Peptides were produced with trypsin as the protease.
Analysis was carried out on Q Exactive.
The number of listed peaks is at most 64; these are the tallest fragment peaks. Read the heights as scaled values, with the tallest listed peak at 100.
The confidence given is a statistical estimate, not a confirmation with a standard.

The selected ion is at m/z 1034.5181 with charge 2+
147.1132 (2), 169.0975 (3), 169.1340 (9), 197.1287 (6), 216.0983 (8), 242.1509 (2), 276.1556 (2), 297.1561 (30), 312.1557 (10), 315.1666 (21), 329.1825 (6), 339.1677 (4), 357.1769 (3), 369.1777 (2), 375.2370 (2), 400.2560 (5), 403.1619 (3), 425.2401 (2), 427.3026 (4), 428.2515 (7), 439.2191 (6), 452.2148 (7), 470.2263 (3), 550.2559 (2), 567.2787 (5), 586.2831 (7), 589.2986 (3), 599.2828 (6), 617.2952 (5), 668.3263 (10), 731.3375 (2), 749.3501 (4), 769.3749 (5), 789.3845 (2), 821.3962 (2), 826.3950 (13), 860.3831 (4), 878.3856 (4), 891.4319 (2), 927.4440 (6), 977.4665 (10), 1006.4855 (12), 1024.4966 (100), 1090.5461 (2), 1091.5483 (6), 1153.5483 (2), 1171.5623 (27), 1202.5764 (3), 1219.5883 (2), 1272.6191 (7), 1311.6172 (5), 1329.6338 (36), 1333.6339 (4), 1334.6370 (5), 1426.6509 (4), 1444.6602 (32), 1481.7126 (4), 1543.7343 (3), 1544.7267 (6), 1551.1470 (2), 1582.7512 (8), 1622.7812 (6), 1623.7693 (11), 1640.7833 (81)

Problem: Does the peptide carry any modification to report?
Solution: None to report.

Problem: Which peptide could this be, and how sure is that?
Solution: VSQLPVDGTFPTGTTQYEK
Assignment confidence: near certain, 99%

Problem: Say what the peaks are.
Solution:
147.11	y1
169.10	b2-H2O
169.13	int. PV-CO
197.13	int. PV
216.10	int. SQ
242.15	int. QL
276.16	y2
297.16	b3-H2O
312.16	int. PVD
315.17	b3
329.18	int. SQL
357.18	int. PTGT
369.18	int. PVDG
400.26	a4
425.24	int. LPVD
428.25	b4
439.22	y3
470.23	int. PVDGT
550.26	y4-NH3
567.28	y4
586.28	y10++
617.30	int. PVDGTF
668.33	y5
769.37	y6
826.40	y7
927.44	y8
1006.49	y9-H2O
1024.50	y9
1153.55	y10-H2O
1171.56	y10
1272.62	y11
1311.62	y12-H2O
1329.63	y12
1426.65	y13-H2O
1444.66	y13
1543.73	y14
1544.73	y14 13C
1622.78	y15-H2O
1623.77	y15-NH3
1640.78	y15

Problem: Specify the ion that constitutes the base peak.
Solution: The signal at m/z 1024.4966 corresponds to y9, namely the last 9 residues (PTGTTQYEK), charge 1+.

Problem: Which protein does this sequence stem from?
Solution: Putative 2-oxoacid-flavodoxin fused oxidoreductase:conserved protein 4Fe-4S cluster binding protein (ydbK, A0A0B7GX55, Treponema phagedenis), residues 663 to 681 (not unique: other genes encoding it, 1).